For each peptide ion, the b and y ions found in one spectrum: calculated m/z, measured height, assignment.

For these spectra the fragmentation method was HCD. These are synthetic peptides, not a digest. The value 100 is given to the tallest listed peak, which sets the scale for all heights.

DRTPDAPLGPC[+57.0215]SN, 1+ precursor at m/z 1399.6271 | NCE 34
m_z: 272.14 | int: 5 | annotation: b2
m_z: 373.18 | int: 6 | annotation: b3
m_z: 380.12 | int: 1 | annotation: y3
m_z: 470.24 | int: 12 | annotation: b4
m_z: 477.18 | int: 7 | annotation: y4
m_z: 534.20 | int: 11 | annotation: y5
m_z: 585.26 | int: 100 | annotation: b5
m_z: 656.30 | int: 9 | annotation: b6
m_z: 744.33 | int: 17 | annotation: y7
m_z: 815.37 | int: 5 | annotation: y8
m_z: 866.44 | int: 2 | annotation: b8
m_z: 923.46 | int: 1 | annotation: b9
m_z: 1027.45 | int: 2 | annotation: y10
m_z: 1284.60 | int: 2 | annotation: y12

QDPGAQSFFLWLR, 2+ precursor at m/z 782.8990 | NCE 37
m_z: 175.12 | int: 45 | annotation: y1
m_z: 244.09 | int: 19 | annotation: b2
m_z: 288.20 | int: 17 | annotation: y2
m_z: 469.20 | int: 7 | annotation: b5
m_z: 474.28 | int: 27 | annotation: y3
m_z: 587.37 | int: 21 | annotation: y4
m_z: 661.36 | int: 12 | annotation: y11^2+
m_z: 734.43 | int: 33 | annotation: y5
m_z: 881.50 | int: 46 | annotation: y6
m_z: 968.54 | int: 100 | annotation: y7
m_z: 1096.59 | int: 64 | annotation: y8
m_z: 1167.63 | int: 32 | annotation: y9
m_z: 1224.65 | int: 73 | annotation: y10
m_z: 1321.71 | int: 86 | annotation: y11

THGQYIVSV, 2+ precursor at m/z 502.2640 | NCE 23
m_z: 118.09 | int: 16 | annotation: y1
m_z: 205.12 | int: 100 | annotation: y2
m_z: 239.11 | int: 3 | annotation: b2
m_z: 304.19 | int: 11 | annotation: y3
m_z: 350.67 | int: 15 | annotation: b6^2+
m_z: 400.21 | int: 14 | annotation: b7^2+
m_z: 424.19 | int: 2 | annotation: b4
m_z: 443.72 | int: 13 | annotation: b8^2+
m_z: 580.33 | int: 1 | annotation: y5
m_z: 587.26 | int: 21 | annotation: b5
m_z: 700.34 | int: 63 | annotation: b6
m_z: 799.41 | int: 94 | annotation: b7
m_z: 886.44 | int: 15 | annotation: b8

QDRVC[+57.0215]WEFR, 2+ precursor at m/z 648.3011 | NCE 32
m_z: 175.12 | int: 35 | annotation: y1
m_z: 244.09 | int: 3 | annotation: b2
m_z: 322.19 | int: 100 | annotation: y2
m_z: 399.17 | int: 2 | annotation: y5^2+
m_z: 400.19 | int: 8 | annotation: b3
m_z: 423.19 | int: 1 | annotation: b6^2+
m_z: 451.23 | int: 9 | annotation: y3
m_z: 487.71 | int: 3 | annotation: b7^2+
m_z: 499.26 | int: 2 | annotation: b4
m_z: 526.76 | int: 61 | annotation: y7^2+
m_z: 584.27 | int: 4 | annotation: y8^2+
m_z: 637.31 | int: 15 | annotation: y4
m_z: 659.29 | int: 9 | annotation: b5
m_z: 797.34 | int: 23 | annotation: y5
m_z: 845.37 | int: 10 | annotation: b6
m_z: 896.41 | int: 15 | annotation: y6
m_z: 974.41 | int: 62 | annotation: b7
m_z: 1121.48 | int: 11 | annotation: b8

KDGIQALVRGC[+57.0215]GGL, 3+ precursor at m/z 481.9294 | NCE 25
m_z: 132.10 | int: 20 | annotation: y1
m_z: 189.12 | int: 9 | annotation: y2
m_z: 244.13 | int: 1 | annotation: b2
m_z: 246.14 | int: 3 | annotation: y3
m_z: 271.65 | int: 6 | annotation: b5^2+
m_z: 307.17 | int: 5 | annotation: b6^2+
m_z: 359.69 | int: 1 | annotation: y7^2+
m_z: 363.71 | int: 3 | annotation: b7^2+
m_z: 406.18 | int: 1 | annotation: y4
m_z: 413.25 | int: 1 | annotation: b8^2+
m_z: 414.23 | int: 4 | annotation: b4
m_z: 416.23 | int: 2 | annotation: y8^2+
m_z: 451.75 | int: 1 | annotation: y9^2+
m_z: 463.20 | int: 2 | annotation: y5
m_z: 491.30 | int: 8 | annotation: b9^2+
m_z: 519.81 | int: 1 | annotation: b10^2+
m_z: 542.29 | int: 5 | annotation: b5
m_z: 599.82 | int: 9 | annotation: b11^2+
m_z: 600.83 | int: 2 | annotation: y12^2+
m_z: 613.33 | int: 19 | annotation: b6
m_z: 619.30 | int: 8 | annotation: y6
m_z: 628.33 | int: 26 | annotation: b12^2+
m_z: 656.84 | int: 100 | annotation: b13^2+
m_z: 658.34 | int: 1 | annotation: y13^2+
m_z: 718.37 | int: 18 | annotation: y7
m_z: 726.41 | int: 4 | annotation: b7
m_z: 825.48 | int: 1 | annotation: b8
m_z: 831.45 | int: 5 | annotation: y8
m_z: 902.49 | int: 4 | annotation: y9

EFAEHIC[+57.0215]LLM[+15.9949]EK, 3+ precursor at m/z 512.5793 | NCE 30
m_z: 147.11 | int: 12 | annotation: y1
m_z: 268.64 | int: 3 | annotation: y4^2+
m_z: 276.16 | int: 8 | annotation: y2
m_z: 277.12 | int: 2 | annotation: b2
m_z: 423.19 | int: 24 | annotation: y3
m_z: 461.74 | int: 3 | annotation: y7^2+
m_z: 530.27 | int: 64 | annotation: y8^2+
m_z: 536.27 | int: 36 | annotation: y4
m_z: 594.79 | int: 27 | annotation: y9^2+
m_z: 630.31 | int: 100 | annotation: y10^2+
m_z: 649.36 | int: 25 | annotation: y5
m_z: 703.84 | int: 11 | annotation: y11^2+
m_z: 809.39 | int: 39 | annotation: y6
m_z: 922.47 | int: 23 | annotation: y7
m_z: 1059.53 | int: 2 | annotation: y8

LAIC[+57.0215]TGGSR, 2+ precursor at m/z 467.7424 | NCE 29
m_z: 175.12 | int: 2 | annotation: y1
m_z: 185.13 | int: 39 | annotation: b2
m_z: 262.15 | int: 1 | annotation: y2
m_z: 298.21 | int: 6 | annotation: b3
m_z: 319.14 | int: 11 | annotation: y6^2+
m_z: 319.17 | int: 2 | annotation: y3
m_z: 375.68 | int: 23 | annotation: y7^2+
m_z: 376.19 | int: 20 | annotation: y4
m_z: 411.20 | int: 2 | annotation: y8^2+
m_z: 458.24 | int: 1 | annotation: b4
m_z: 477.24 | int: 53 | annotation: y5
m_z: 559.29 | int: 1 | annotation: b5
m_z: 637.27 | int: 100 | annotation: y6
m_z: 750.36 | int: 60 | annotation: y7
m_z: 821.39 | int: 27 | annotation: y8

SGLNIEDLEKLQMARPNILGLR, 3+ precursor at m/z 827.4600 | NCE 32
m_z: 175.12 | int: 19 | annotation: y1
m_z: 258.14 | int: 12 | annotation: b3
m_z: 372.19 | int: 21 | annotation: b4
m_z: 634.87 | int: 10 | annotation: y11^2+
m_z: 691.41 | int: 15 | annotation: y12^2+
m_z: 755.46 | int: 16 | annotation: y13^2+
m_z: 819.98 | int: 15 | annotation: y14^2+
m_z: 876.52 | int: 18 | annotation: y15^2+
m_z: 934.03 | int: 43 | annotation: y16^2+
m_z: 998.55 | int: 100 | annotation: y17^2+
m_z: 1055.10 | int: 30 | annotation: y18^2+
m_z: 1112.12 | int: 26 | annotation: y19^2+

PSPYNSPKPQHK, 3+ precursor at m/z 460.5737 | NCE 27
m_z: 147.11 | int: 6 | annotation: y1
m_z: 185.09 | int: 23 | annotation: b2
m_z: 284.17 | int: 2 | annotation: y2
m_z: 468.26 | int: 3 | annotation: y8^2+
m_z: 509.28 | int: 5 | annotation: y4
m_z: 549.79 | int: 3 | annotation: y9^2+
m_z: 598.31 | int: 100 | annotation: y10^2+
m_z: 617.30 | int: 3 | annotation: b11^2+
m_z: 641.83 | int: 30 | annotation: y11^2+
m_z: 734.43 | int: 3 | annotation: y6
m_z: 935.51 | int: 2 | annotation: y8

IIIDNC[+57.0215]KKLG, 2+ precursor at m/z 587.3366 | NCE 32
m_z: 189.12 | int: 9 | annotation: y2
m_z: 227.18 | int: 66 | annotation: b2
m_z: 317.22 | int: 10 | annotation: y3
m_z: 360.20 | int: 8 | annotation: y6^2+
m_z: 417.71 | int: 12 | annotation: y7^2+
m_z: 445.31 | int: 7 | annotation: y4
m_z: 474.25 | int: 58 | annotation: y8^2+
m_z: 493.28 | int: 6 | annotation: b8^2+
m_z: 530.79 | int: 28 | annotation: y9^2+
m_z: 549.82 | int: 8 | annotation: b9^2+
m_z: 605.34 | int: 7 | annotation: y5
m_z: 719.39 | int: 18 | annotation: y6
m_z: 834.41 | int: 47 | annotation: y7
m_z: 947.50 | int: 100 | annotation: y8
m_z: 985.55 | int: 9 | annotation: b8
m_z: 1060.58 | int: 10 | annotation: y9

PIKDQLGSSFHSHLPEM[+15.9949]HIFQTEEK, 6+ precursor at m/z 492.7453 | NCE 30
m_z: 147.11 | int: 86 | annotation: y1
m_z: 211.14 | int: 25 | annotation: b2
m_z: 276.16 | int: 88 | annotation: y2
m_z: 420.23 | int: 24 | annotation: b8^2+
m_z: 468.89 | int: 24 | annotation: y11^3+
m_z: 478.91 | int: 76 | annotation: b13^3+
m_z: 506.25 | int: 90 | annotation: y4
m_z: 591.97 | int: 22 | annotation: b16^3+
m_z: 605.81 | int: 20 | annotation: b11^2+
m_z: 634.30 | int: 35 | annotation: y5
m_z: 649.33 | int: 32 | annotation: b12^2+
m_z: 686.67 | int: 30 | annotation: b18^3+
m_z: 702.83 | int: 33 | annotation: y11^2+
m_z: 717.86 | int: 74 | annotation: b13^2+
m_z: 774.40 | int: 32 | annotation: b14^2+
m_z: 781.37 | int: 100 | annotation: y6

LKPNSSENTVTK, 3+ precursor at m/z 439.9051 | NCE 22
m_z: 147.11 | int: 8 | annotation: y1
m_z: 224.64 | int: 3 | annotation: y4^2+
m_z: 242.19 | int: 32 | annotation: b2
m_z: 248.16 | int: 15 | annotation: y2
m_z: 270.66 | int: 5 | annotation: b5^2+
m_z: 281.66 | int: 5 | annotation: y5^2+
m_z: 314.18 | int: 7 | annotation: b6^2+
m_z: 346.18 | int: 2 | annotation: y6^2+
m_z: 347.23 | int: 13 | annotation: y3
m_z: 378.70 | int: 10 | annotation: b7^2+
m_z: 389.70 | int: 7 | annotation: y7^2+
m_z: 433.22 | int: 5 | annotation: y8^2+
m_z: 435.72 | int: 5 | annotation: b8^2+
m_z: 448.28 | int: 20 | annotation: y4
m_z: 453.28 | int: 3 | annotation: b4
m_z: 486.24 | int: 3 | annotation: b9^2+
m_z: 538.76 | int: 100 | annotation: y10^2+
m_z: 540.31 | int: 7 | annotation: b5
m_z: 562.32 | int: 54 | annotation: y5
m_z: 586.30 | int: 2 | annotation: b11^2+
m_z: 602.81 | int: 42 | annotation: y11^2+
m_z: 627.35 | int: 6 | annotation: b6
m_z: 691.36 | int: 45 | annotation: y6
m_z: 756.39 | int: 8 | annotation: b7
m_z: 778.39 | int: 13 | annotation: y7
m_z: 865.43 | int: 4 | annotation: y8
m_z: 870.43 | int: 3 | annotation: b8
m_z: 971.48 | int: 2 | annotation: b9
m_z: 979.47 | int: 2 | annotation: y9